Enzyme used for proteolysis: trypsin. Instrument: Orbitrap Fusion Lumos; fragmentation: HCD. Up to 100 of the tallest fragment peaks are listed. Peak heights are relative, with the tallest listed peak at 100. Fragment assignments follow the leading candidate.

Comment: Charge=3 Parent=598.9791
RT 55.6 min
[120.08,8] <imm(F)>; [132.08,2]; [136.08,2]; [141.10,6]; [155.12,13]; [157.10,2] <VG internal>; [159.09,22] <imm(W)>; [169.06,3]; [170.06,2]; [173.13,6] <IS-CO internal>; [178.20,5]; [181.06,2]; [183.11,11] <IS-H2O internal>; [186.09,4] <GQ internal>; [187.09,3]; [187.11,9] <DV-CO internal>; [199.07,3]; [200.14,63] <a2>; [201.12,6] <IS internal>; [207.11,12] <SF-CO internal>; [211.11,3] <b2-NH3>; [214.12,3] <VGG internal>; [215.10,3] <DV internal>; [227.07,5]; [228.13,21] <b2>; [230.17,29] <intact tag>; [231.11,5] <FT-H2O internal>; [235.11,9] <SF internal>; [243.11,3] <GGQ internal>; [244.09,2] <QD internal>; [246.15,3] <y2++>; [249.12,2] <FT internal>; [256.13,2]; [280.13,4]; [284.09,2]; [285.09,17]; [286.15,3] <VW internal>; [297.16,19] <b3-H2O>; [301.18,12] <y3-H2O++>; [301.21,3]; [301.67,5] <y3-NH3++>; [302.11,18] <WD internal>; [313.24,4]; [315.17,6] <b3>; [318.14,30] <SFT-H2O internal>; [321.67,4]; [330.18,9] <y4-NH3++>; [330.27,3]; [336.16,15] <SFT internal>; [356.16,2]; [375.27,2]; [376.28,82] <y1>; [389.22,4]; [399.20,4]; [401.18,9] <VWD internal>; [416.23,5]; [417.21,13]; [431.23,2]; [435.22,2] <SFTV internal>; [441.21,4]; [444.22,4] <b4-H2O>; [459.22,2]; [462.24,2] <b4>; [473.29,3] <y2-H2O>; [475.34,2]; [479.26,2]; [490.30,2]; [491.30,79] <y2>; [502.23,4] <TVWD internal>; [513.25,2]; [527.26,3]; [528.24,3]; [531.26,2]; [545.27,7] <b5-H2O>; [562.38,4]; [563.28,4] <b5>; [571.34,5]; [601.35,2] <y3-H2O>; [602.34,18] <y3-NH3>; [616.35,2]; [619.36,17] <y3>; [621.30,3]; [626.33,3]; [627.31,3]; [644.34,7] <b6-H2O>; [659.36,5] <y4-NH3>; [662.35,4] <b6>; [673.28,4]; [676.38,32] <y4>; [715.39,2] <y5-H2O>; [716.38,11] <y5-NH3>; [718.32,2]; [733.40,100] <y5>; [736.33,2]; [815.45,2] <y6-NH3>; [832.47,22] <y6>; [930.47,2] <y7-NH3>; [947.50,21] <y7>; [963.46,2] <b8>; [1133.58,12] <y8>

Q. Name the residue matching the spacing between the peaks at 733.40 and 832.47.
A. They sit 99.07 apart, and that matches valine (V) (residue mass 99.07).

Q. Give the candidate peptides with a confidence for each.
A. NISFTVWDVGGQDK(tmt)
ID confidence: 0.99
Close rivals: none

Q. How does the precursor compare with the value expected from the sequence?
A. The error is +0.2 ppm, given a calculated m/z of 598.9790.

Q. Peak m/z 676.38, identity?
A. The m/z 676.38 peak is y4, meaning the last 4 residues (GQDK), charge 1+.